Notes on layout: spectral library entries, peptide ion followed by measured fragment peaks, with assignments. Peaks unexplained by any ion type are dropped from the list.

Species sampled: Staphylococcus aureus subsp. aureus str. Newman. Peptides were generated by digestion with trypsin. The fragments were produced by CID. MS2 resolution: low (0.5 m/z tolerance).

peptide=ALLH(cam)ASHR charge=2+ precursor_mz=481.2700
[167.06,7] b(2)-H2O
[175.08,16] y(1)
[185.03,10] b(2)
[280.17,4] b(3)-H2O
[312.25,5] y(2)
[332.72,100] y(5)^2
[389.31,100] y(6)^2
[399.18,27] y(3)
[400.30,4] y(3) isotope
[445.81,15] y(7)^2
[453.23,3] y(4)-NH3
[470.22,66] y(4)
[472.40,54] p-H2O^2
[492.27,14] b(4)
[493.28,3] b(4) isotope
[563.39,16] b(5)
[564.35,4] b(5) isotope
[650.43,5] b(6)
[651.37,2] b(6) isotope
[664.31,53] y(5)
[665.35,15] y(5) isotope
[769.37,7] b(7)-H2O
[777.38,15] y(6)
[778.31,4] y(6) isotope
Confidence: 0.90